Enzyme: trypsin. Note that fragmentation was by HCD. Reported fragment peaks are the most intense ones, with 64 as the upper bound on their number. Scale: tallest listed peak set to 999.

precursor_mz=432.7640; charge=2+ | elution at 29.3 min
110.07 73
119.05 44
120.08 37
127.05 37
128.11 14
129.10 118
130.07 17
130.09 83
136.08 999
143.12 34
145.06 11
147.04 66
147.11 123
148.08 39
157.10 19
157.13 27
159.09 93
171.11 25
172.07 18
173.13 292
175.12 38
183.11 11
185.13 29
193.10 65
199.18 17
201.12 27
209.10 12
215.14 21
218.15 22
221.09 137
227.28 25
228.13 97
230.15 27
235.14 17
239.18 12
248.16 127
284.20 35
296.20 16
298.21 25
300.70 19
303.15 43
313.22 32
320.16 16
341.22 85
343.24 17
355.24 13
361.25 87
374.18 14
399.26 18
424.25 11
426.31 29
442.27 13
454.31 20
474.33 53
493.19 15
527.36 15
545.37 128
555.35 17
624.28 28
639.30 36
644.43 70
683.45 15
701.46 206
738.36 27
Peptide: YGVALLTK (0.99)
Monoisotopic mass: 863.5117 Da | Precursor mass error: +2.1 ppm | Intensity explained: 69% | Cleavages seen: 7 of 7 | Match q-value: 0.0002 | Neutral mass: 863.513 Da | Order taken from the database: none
Matched peaks:
136.08 → immonium Y
701.46 → y7
221.09 → b2
545.37 → y5
248.16 → y2
147.11 → y1
129.10 → y1-H2O
228.13 → internal-GVA
361.25 → y3
341.22 → internal-GVAL
130.09 → y1-NH3
644.43 → y6
193.10 → a2
474.33 → y4
284.20 → internal-VAL
143.12 → internal-VA-CO
185.13 → internal-AL
230.15 → y2-H2O
157.13 → internal-AL-CO
171.11 → internal-VA
298.21 → internal-ALL
215.14 → internal-LT
157.10 → internal-GV
399.26 → internal-ALLT
343.24 → y3-H2O
320.16 → b3
527.36 → y5-H2O
683.45 → y7-H2O
424.25 → parent-NH3++